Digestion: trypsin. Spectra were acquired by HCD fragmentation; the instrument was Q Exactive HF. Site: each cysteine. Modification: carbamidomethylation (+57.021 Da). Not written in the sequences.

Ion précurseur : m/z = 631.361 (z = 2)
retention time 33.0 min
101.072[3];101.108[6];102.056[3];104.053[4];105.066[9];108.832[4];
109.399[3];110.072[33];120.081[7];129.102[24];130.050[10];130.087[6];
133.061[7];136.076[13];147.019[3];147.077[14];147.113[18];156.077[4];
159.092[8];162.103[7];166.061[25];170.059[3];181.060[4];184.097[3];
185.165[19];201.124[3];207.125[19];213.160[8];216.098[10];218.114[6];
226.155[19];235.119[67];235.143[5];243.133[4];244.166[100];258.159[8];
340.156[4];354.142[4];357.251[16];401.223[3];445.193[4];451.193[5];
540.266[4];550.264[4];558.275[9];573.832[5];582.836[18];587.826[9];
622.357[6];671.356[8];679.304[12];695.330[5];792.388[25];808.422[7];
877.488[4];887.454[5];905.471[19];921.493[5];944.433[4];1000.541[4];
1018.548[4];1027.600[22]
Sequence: PHSEVELILPK
Reliability: very strong
Formula: C58H96N14O17
Intensity explained: 65%
Bonds covered: 9 of 10
Observed mass: 1260.707 Da
Stretches of unproven order: S3-E4
Assignments:
101.072[3] unknown;101.108[6] immonium K;102.056[3] immonium E;104.053[4] unknown;105.066[9] unknown;108.832[4] unknown;
109.399[3] unknown;110.072[33] immonium H;120.081[7] unknown;129.102[24] y1-18;130.050[10] unknown;130.087[6] y1-17;
133.061[7] unknown;136.076[13] unknown;147.019[3] unknown;147.077[14] unknown;147.113[18] y1;156.077[4] unknown;
159.092[8] unknown;162.103[7] unknown;166.061[25] unknown;170.059[3] unknown;181.060[4] unknown;184.097[3] unknown;
185.165[19] unknown;201.124[3] unknown;207.125[19] a2;213.160[8] unknown;216.098[10] unknown;218.114[6] unknown;
226.155[19] y2-18;235.119[67] b2;235.143[5] unknown;243.133[4] EL internal;244.166[100] y2;258.159[8] unknown;
340.156[4] b6^2+;354.142[4] HSE internal;357.251[16] y3;401.223[3] unknown;445.193[4] SEVE internal;451.193[5] b4;
540.266[4] unknown;550.264[4] b5;558.275[9] unknown;573.832[5] y10-18^2+;582.836[18] y10^2+;587.826[9] unknown;
622.357[6] precursor-18^2+;671.356[8] unknown;679.304[12] b6;695.330[5] unknown;792.388[25] b7;808.422[7] unknown;
877.488[4] unknown;887.454[5] b8-18;905.471[19] b8;921.493[5] unknown;944.433[4] unknown;1000.541[4] b9-18;
1018.548[4] b9;1027.600[22] y9